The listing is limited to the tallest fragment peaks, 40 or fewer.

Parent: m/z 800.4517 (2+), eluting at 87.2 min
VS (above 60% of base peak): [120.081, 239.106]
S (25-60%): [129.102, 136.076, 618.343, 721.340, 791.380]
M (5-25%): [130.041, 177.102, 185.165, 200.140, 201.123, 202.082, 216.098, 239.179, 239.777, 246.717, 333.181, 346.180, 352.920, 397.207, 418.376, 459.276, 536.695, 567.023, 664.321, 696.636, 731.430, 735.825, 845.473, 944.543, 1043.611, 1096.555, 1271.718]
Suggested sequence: LSQEVVVNLLQETK (0.99)
Modified residues: none; Calculated mass: 1598.8879 Da; Precursor mass error: +0.6 ppm; Bond coverage: 7 of 13; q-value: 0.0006; Source protein: Exocyst complex component 5 (EXOC5, O00471); Precursor neutral mass: 1598.889 Da; Peptide ends: one end was not made by the enzyme
Fragment ions:
ion	m/z
y5+	618.343
y6+	731.430
y7+	845.473
y8+	944.543
y9+	1043.611
y11+	1271.718
b2+	201.123
y1-H2O+	129.102

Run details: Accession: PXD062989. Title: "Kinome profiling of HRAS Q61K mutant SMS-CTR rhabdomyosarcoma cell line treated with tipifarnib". Source organism: Homo sapiens. Conditions of this sample: strain: SMS-CTR; material: rhabdomyosarcoma cell line; genotype: HRAS Q61K mutant; extract: multiplexed kinase inhibitor bead enrichment. Proteolysis was carried out with trypsin. Setup: Q Exactive HF, HCD.